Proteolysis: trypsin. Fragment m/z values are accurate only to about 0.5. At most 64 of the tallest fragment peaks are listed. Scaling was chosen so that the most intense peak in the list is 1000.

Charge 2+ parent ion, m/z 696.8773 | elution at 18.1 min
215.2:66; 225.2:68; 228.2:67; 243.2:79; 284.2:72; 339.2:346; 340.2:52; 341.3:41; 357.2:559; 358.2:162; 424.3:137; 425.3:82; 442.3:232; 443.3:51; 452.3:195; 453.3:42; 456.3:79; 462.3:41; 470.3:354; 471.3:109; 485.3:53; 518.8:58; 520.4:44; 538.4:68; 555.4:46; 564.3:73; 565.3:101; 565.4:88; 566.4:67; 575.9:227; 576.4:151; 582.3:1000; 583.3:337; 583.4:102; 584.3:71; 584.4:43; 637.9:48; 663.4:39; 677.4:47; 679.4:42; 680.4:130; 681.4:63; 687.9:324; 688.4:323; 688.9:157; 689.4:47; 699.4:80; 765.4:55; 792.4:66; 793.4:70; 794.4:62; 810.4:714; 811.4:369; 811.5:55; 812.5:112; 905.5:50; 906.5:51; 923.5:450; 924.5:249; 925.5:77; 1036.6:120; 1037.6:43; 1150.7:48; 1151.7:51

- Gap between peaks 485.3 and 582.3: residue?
  Difference 97.0, in line with proline (P) (residue mass 97.1).

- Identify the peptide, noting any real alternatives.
  ELNLLDLPSNHK
Estimated confidence: 99%

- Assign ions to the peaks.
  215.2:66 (a2); 225.2:68 (b2-H2O); 228.2:67 (unassigned); 243.2:79 (b2); 284.2:72 (y2); 339.2:346 (b3-H2O); 340.2:52 (unassigned); 341.3:41 (unassigned); 357.2:559 (b3); 358.2:162 (b3 iso1); 424.3:137 (unassigned); 425.3:82 (unassigned); 442.3:232 (a4); 443.3:51 (unassigned); 452.3:195 (b4-H2O); 453.3:42 (unassigned); 456.3:79 (unassigned); 462.3:41 (y8^2); 470.3:354 (b4); 471.3:109 (b4 iso1); 485.3:53 (y4); 518.8:58 (y9^2); 520.4:44 (unassigned); 538.4:68 (unassigned); 555.4:46 (a5); 564.3:73 (y5-H2O); 565.3:101 (unassigned); 565.4:88 (b5-H2O); 566.4:67 (unassigned); 575.9:227 (y10^2); 576.4:151 (unassigned); 582.3:1000 (y5); 583.3:337 (unassigned); 583.4:102 (b5); 584.3:71 (unassigned); 584.4:43 (unassigned); 637.9:48 (unassigned); 663.4:39 (unassigned); 677.4:47 (y6-H2O); 679.4:42 (unassigned); 680.4:130 (b6-H2O); 681.4:63 (unassigned); 687.9:324 (prec-H2O^2); 688.4:323 (unassigned); 688.9:157 (unassigned); 689.4:47 (unassigned); 699.4:80 (unassigned); 765.4:55 (unassigned); 792.4:66 (y7-H2O); 793.4:70 (unassigned); 794.4:62 (unassigned); 810.4:714 (y7); 811.4:369 (unassigned); 811.5:55 (b7); 812.5:112 (unassigned); 905.5:50 (y8-H2O); 906.5:51 (y8-NH3); 923.5:450 (y8); 924.5:249 (y8 iso1); 925.5:77 (unassigned); 1036.6:120 (y9); 1037.6:43 (y9 iso1); 1150.7:48 (y10); 1151.7:51 (unassigned)

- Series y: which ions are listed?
  y2, y4, y5, y7, y8, y9 and y10.

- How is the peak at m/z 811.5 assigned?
  m/z 811.5 is identified as b7, representing the first 7 residues (ELNLLDL), charge 1+.

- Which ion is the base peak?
  You are looking at y5 at m/z 582.3, which corresponds to the last 5 residues (PSNHK), charge 1+.